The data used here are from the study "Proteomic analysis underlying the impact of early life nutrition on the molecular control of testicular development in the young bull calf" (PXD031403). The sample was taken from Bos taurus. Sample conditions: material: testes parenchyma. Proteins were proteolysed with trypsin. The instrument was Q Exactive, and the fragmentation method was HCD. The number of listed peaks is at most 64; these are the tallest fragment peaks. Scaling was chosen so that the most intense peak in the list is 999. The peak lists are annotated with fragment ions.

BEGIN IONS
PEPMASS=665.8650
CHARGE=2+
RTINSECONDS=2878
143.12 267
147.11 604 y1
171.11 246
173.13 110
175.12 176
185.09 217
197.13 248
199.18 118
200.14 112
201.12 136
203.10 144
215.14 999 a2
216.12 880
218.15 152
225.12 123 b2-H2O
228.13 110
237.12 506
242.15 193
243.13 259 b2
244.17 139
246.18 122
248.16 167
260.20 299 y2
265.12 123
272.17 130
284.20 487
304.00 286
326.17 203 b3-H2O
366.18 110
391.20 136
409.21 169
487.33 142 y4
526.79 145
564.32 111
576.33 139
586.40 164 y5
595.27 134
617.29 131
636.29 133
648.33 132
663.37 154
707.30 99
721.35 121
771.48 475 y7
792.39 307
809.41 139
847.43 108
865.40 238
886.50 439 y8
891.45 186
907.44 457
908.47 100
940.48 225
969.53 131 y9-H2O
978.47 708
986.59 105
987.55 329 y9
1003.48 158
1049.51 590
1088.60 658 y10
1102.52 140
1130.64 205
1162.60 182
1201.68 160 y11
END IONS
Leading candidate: EITTDGQVQVLK (very high)
PTMs: none; Chemical formula: C57H99N15O21; Calculated mass: 1329.7140 Da; Share of listed intensity explained: 32%; Bonds covered: 9 of 11; Protein's organism: Bos taurus; Observed mass: 1329.715 Da; Order taken from the database: G6-Q7, Q9-V10
Likely interfering peptide: GILAADESTGSIAK (2+), giving 171.11 b2, 218.15 y2, 284.20 b3, 663.37 y7, 907.44 y9, 978.47 y10, 1162.60 y12